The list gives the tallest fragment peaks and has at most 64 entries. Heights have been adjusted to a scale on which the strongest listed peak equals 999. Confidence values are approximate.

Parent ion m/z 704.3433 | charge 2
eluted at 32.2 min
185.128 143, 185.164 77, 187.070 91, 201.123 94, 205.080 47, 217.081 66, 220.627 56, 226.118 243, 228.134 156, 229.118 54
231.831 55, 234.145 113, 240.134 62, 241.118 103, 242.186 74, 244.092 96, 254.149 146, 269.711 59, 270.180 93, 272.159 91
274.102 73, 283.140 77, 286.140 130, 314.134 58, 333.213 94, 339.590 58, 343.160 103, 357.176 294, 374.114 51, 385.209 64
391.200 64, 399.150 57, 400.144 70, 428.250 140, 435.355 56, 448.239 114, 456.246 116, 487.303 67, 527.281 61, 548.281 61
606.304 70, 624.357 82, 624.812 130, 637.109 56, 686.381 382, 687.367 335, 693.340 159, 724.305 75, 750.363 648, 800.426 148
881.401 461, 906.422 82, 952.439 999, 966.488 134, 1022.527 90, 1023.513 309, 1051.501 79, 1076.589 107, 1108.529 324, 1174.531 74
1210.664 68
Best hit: ADIGVAMGSGTDVSK
Probability correct: 99%
Theoretical neutral mass: 1406.6711 Da; Precursor mass error: +0.6 ppm; Share of listed intensity explained: 55%; Stretches of unproven order: A1-D2, G10-T11, S14-K15
Assigned peaks:
185.128 143 (unassigned), 185.164 77 (unassigned), 187.070 91 (b2), 201.123 94 (DI-CO internal), 205.080 47 (unassigned), 217.081 66 (TD internal), 220.627 56 (unassigned), 226.118 243 (unassigned), 228.134 156 (GVA internal), 229.118 54 (DI internal)
231.831 55 (unassigned), 234.145 113 (y2), 240.134 62 (unassigned), 241.118 103 (unassigned), 242.186 74 (unassigned), 244.092 96 (unassigned), 254.149 146 (unassigned), 269.711 59 (unassigned), 270.180 93 (IGV internal), 272.159 91 (a3)
274.102 73 (GTD internal), 283.140 77 (unassigned), 286.140 130 (DIG internal), 314.134 58 (unassigned), 333.213 94 (y3), 339.590 58 (unassigned), 343.160 103 (unassigned), 357.176 294 (b4), 374.114 51 (unassigned), 385.209 64 (DIGV internal)
391.200 64 (unassigned), 399.150 57 (unassigned), 400.144 70 (unassigned), 428.250 140 (a5), 435.355 56 (unassigned), 448.239 114 (y4), 456.246 116 (b5), 487.303 67 (unassigned), 527.281 61 (b6), 548.281 61 (unassigned)
606.304 70 (y6), 624.357 82 (unassigned), 624.812 130 (unassigned), 637.109 56 (unassigned), 686.381 382 (unassigned), 687.367 335 (unassigned), 693.340 159 (y7), 724.305 75 (unassigned), 750.363 648 (y8), 800.426 148 (unassigned)
881.401 461 (y9), 906.422 82 (unassigned), 952.439 999 (y10), 966.488 134 (unassigned), 1022.527 90 (unassigned), 1023.513 309 (unassigned), 1051.501 79 (y11), 1076.589 107 (unassigned), 1108.529 324 (y12), 1174.531 74 (b13)
1210.664 68 (unassigned)

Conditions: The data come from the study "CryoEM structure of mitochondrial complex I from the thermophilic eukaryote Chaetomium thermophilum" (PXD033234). This sample is of Thermochaetoides thermophila origin. The sample: material: purified mitochondrial complex I. Proteins were subjected to digestion with trypsin. MS instrument: Orbitrap Fusion Lumos | fragmentation: HCD.